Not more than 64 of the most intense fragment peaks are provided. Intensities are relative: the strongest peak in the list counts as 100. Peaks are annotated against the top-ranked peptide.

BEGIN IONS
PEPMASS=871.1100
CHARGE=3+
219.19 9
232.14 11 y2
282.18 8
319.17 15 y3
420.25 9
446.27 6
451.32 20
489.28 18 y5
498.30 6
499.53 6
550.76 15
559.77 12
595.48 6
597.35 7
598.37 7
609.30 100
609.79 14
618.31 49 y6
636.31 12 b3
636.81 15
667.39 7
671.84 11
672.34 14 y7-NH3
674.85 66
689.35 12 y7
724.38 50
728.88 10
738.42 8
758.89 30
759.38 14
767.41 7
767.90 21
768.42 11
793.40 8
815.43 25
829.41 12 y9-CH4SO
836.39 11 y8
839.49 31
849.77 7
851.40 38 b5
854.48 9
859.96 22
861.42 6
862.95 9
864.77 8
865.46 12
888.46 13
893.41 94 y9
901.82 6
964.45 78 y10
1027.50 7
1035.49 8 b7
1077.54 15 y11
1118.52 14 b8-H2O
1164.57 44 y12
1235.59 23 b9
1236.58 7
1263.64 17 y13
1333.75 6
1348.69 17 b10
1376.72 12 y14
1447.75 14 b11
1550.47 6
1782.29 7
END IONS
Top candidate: [+304.2054]-SDESQPSTVLVSLAGM[+15.9949]AEGLSGR
Confidence: 99%
Other candidates: -
PTMs: an iTRAQ 8-plex tag on the N-terminus and oxidation on M16; Chemical formula: C101[13C]7H183N30[15N]O41S; Calculated mass: 2610.3114 Da; Cleavages seen: 15 of 22; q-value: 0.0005; Protein: AAA+ ATPase domain-containing protein (PTTT1_LOCUS24453, A0A8J9S9R4); Protein's organism: Phaeodactylum tricornutum

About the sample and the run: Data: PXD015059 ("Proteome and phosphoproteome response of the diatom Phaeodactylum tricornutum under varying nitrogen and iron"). Origin (species): Phaeodactylum tricornutum. The sample: material: cells. Enzyme: trypsin. MS/MS acquired on LTQ Orbitrap Velos.